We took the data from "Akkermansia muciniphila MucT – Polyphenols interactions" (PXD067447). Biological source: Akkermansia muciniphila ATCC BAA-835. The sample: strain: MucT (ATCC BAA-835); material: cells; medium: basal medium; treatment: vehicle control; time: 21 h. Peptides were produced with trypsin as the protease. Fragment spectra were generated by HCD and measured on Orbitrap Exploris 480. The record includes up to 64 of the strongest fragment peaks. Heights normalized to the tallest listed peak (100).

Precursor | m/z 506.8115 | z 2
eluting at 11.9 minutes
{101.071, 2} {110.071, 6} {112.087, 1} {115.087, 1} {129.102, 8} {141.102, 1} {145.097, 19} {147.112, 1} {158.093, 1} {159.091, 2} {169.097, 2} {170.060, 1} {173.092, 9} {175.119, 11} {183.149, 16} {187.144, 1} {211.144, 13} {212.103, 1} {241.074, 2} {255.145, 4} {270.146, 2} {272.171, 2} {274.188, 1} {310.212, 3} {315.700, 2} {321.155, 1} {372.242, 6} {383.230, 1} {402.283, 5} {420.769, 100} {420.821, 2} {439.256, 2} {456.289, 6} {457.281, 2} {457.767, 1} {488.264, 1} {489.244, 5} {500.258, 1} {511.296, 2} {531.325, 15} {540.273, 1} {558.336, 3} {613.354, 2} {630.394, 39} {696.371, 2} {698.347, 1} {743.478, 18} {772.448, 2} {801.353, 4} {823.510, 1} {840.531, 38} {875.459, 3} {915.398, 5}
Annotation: 175.119 y1, 274.188 y2, 402.283 y3, 531.325 y4, 630.394 y5, 315.700 y5 2+, 743.478 y6, 372.242 y6 2+, 840.531 y7, 420.769 y7 2+, 456.289 y8 2+, 173.092 b2, 270.146 b3, 383.230 b4, 158.093 y1-NH3, 823.510 y7-NH3, 145.097 a2, 141.102 int. AP-CO, 169.097 int. AP, 183.149 int. PL-CO, 211.144 int. PL, 310.212 int. PLV, 439.256 int. PLVE, 112.087 imm R-NH3
Possible sequences:
1. TAPLVEKVR (0.99)
Modified residues: none
Mass error: +0.8 ppm
Share of listed intensity explained: 82%
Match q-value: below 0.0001
Protein match: Aspartyl/glutamyl-tRNA(Asn/Gln) amidotransferase subunit B (gatB, B2UMA7)
Residues: 294-302
Taxon: Akkermansia muciniphila
Neutral mass: 1011.608 Da
Residues whose order the peaks leave open: none